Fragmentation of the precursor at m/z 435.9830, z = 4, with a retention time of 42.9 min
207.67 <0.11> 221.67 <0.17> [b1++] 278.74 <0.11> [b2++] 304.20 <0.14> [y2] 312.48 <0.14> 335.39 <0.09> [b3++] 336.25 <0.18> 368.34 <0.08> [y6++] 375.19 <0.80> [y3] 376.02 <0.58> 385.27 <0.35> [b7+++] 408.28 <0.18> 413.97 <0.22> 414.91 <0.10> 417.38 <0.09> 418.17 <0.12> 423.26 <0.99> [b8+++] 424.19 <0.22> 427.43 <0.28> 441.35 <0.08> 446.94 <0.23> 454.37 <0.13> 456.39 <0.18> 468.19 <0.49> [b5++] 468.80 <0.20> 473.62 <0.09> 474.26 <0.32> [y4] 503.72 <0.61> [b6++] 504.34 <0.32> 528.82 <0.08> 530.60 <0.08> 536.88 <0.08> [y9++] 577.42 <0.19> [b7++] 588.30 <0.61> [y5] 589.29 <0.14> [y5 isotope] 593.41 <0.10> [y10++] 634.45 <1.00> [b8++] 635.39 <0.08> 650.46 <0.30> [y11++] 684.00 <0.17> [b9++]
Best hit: (+304.21)-HNLEHAFNVAER [near certain, 99%]
Modified residues: a TMTpro tag on the N-terminus | Backbone bonds with an ion: 9 of 11 | Taxon: Homo sapiens | Precursor neutral mass: 1739.903 Da | Order not fixed by the main ion series: E4-H5, E11-R12

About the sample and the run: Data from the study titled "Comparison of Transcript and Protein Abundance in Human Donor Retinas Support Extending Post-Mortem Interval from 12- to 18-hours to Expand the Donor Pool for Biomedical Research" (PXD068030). The sample derives from Homo sapiens. Conditions of this sample: material: retina (macular punch inferior to fovea); mixed in multiplex: post-mortem interval 12 h and 18 h, 7 donors; fraction: high pH fraction 22% acetonitrile. The proteins underwent trypsin digestion. Which instrument and fragmentation? Orbitrap Eclipse and CID. Expect fragment mass errors of up to 0.5 m/z.